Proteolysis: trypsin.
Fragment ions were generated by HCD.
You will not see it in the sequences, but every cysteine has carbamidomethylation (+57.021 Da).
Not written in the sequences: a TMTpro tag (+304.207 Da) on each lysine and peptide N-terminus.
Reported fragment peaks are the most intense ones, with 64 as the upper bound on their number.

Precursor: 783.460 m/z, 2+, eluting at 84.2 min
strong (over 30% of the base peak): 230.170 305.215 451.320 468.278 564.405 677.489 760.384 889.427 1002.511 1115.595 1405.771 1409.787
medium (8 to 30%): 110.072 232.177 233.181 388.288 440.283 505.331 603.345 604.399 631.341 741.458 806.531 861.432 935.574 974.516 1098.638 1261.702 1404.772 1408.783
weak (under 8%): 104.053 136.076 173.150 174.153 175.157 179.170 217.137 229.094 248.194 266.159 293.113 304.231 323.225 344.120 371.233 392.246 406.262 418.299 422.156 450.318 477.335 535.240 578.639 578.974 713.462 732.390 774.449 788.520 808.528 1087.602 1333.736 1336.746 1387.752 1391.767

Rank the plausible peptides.
YYEELLK - secure

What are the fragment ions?
Y immonium = 136.076; int. YE = 293.113; whole tag = 305.215; int. YEE = 422.156; a1 = 440.283; y1 = 451.320; b1 = 468.278; int. YEEL = 535.240; y2 = 564.405; a2 = 603.345; b2 = 631.341; y3 = 677.489; a3 = 732.390; b3 = 760.384; precursor-H2O^2+ = 774.449; y4-H2O = 788.520; y4 = 806.531; a4 = 861.432; b4 = 889.427; y5 = 935.574; a5 = 974.516; b5 = 1002.511; a6 = 1087.602; y6 = 1098.638; b6 = 1115.595

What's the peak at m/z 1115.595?
The signal at m/z 1115.595 is annotated b6: the first 6 residues (YYEELL), charge 1+.

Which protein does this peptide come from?
Protein FAM91A1 (FAM91A1, Q658Y4, Homo sapiens), residues 63 to 69.